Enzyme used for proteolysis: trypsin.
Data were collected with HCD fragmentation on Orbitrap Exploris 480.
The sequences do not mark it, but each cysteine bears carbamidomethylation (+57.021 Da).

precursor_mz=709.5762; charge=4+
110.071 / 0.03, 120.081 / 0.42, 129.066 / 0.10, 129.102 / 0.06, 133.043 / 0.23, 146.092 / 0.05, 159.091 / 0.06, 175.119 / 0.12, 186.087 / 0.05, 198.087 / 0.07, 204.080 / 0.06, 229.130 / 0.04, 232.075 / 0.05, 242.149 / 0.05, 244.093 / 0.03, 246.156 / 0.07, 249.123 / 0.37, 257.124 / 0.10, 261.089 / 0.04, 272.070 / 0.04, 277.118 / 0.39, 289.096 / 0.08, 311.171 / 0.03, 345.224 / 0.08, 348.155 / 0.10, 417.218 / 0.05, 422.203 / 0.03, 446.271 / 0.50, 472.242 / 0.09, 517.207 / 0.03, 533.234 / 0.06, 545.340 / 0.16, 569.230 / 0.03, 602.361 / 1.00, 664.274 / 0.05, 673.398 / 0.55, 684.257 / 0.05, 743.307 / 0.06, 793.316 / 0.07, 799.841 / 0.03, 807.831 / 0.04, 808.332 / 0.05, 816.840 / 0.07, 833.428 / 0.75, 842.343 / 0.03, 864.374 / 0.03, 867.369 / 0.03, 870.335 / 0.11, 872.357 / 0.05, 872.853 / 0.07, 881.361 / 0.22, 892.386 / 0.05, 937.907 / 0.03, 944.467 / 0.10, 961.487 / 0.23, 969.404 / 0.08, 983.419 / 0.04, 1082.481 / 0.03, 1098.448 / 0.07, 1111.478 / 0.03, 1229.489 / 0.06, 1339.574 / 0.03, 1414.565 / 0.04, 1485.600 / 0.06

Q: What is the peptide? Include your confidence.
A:
* FEAGQMEVWDHTSNELQCAGVTVAR (prob. 0.99)

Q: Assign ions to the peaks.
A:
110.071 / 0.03 immonium H, 120.081 / 0.42 immonium F, 129.066 / 0.10 int AG, 129.102 / 0.06 none, 133.043 / 0.23 immonium C(cam), 146.092 / 0.05 none, 159.091 / 0.06 immonium W, 175.119 / 0.12 y1, 186.087 / 0.05 int GQ, 198.087 / 0.07 none, 204.080 / 0.06 int CA-CO, 229.130 / 0.04 y2-NH3, 232.075 / 0.05 int CA, 242.149 / 0.05 int LQ, 244.093 / 0.03 int NE, 246.156 / 0.07 y2, 249.123 / 0.37 a2, 257.124 / 0.10 int AGQ, 261.089 / 0.04 int ME, 272.070 / 0.04 none, 277.118 / 0.39 b2, 289.096 / 0.08 int QC, 311.171 / 0.03 none, 345.224 / 0.08 y3, 348.155 / 0.10 b3, 417.218 / 0.05 y8^2, 422.203 / 0.03 none, 446.271 / 0.50 y4, 472.242 / 0.09 y9-H2O^2, 517.207 / 0.03 none, 533.234 / 0.06 b5, 545.340 / 0.16 y5, 569.230 / 0.03 none, 602.361 / 1.00 y6, 664.274 / 0.05 b6, 673.398 / 0.55 y7, 684.257 / 0.05 none, 743.307 / 0.06 none, 793.316 / 0.07 b7, 799.841 / 0.03 none, 807.831 / 0.04 b14-H2O^2, 808.332 / 0.05 b14-NH3^2, 816.840 / 0.07 b14^2, 833.428 / 0.75 y8, 842.343 / 0.03 none, 864.374 / 0.03 none, 867.369 / 0.03 none, 870.335 / 0.11 none, 872.357 / 0.05 b15-H2O^2, 872.853 / 0.07 b15-NH3^2, 881.361 / 0.22 b15^2, 892.386 / 0.05 b8, 937.907 / 0.03 b16^2, 944.467 / 0.10 y9-NH3, 961.487 / 0.23 y9, 969.404 / 0.08 none, 983.419 / 0.04 none, 1082.481 / 0.03 none, 1098.448 / 0.07 none, 1111.478 / 0.03 none, 1229.489 / 0.06 none, 1339.574 / 0.03 none, 1414.565 / 0.04 b12-NH3, 1485.600 / 0.06 none

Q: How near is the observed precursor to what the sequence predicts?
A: The calculated m/z equals 709.5761; accordingly, the error equals +0.2 ppm.